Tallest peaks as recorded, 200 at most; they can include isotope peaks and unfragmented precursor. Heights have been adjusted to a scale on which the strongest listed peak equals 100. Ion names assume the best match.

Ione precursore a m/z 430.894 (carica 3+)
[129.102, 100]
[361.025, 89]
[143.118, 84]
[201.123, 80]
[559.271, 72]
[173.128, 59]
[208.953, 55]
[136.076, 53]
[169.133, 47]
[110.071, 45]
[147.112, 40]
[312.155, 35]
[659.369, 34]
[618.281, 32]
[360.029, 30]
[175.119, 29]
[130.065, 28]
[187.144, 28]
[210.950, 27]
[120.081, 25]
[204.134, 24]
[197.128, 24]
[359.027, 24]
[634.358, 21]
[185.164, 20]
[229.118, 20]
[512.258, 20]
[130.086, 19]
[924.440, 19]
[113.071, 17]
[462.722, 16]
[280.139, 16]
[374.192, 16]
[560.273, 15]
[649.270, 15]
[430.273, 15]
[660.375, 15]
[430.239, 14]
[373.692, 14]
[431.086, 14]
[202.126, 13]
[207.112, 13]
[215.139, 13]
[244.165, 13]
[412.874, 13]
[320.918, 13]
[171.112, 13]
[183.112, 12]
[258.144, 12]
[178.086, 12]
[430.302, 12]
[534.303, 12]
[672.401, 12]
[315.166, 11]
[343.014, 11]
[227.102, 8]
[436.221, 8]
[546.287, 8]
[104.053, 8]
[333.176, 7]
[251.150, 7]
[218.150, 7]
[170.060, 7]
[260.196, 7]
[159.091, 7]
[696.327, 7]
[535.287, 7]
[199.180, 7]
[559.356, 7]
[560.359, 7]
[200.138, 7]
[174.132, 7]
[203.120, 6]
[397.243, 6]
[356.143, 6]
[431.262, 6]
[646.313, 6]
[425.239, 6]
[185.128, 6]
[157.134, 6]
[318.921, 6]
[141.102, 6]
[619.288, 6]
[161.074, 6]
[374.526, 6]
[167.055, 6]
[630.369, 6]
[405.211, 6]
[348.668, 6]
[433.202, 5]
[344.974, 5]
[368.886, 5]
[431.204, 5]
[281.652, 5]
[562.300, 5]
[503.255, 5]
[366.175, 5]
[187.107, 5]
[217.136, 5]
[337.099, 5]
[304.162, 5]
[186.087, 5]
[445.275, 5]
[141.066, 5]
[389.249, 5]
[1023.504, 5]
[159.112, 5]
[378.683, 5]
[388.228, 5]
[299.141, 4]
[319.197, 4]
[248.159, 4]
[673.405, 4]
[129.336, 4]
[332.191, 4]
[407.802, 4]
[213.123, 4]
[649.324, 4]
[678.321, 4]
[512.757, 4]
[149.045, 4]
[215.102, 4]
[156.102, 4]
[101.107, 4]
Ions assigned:
147.112 → y1
204.134 → y2
333.176 → y3
559.271 → y5
280.139 → y5++
696.327 → y6
348.668 → y6++
405.211 → y7++
924.440 → y8
462.722 → y8++
1023.504 → y9
512.258 → y9++
374.192 → y10+++
171.112 → b2
129.102 → y1-H2O
130.086 → y1-NH3
187.107 → y2-NH3
315.166 → y3-H2O
678.321 → y6-H2O
503.255 → y9-H2O++
143.118 → a2
312.155 → internal-PVD
356.143 → internal-PEE
366.175 → internal-DIH
425.239 → internal-IPVD
562.300 → internal-PVDIH
101.107 → imm K
110.071 → imm H
374.526 → y10+++ M+1
512.757 → y9++ M+1
560.273 → y5 M+1
Leading candidate: GIPVDIHPEEGK
Est. probability: 0.99
Modifications: none

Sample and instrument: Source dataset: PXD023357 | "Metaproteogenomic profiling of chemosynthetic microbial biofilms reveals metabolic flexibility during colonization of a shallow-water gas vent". The peptides come from proteins digested with trypsin.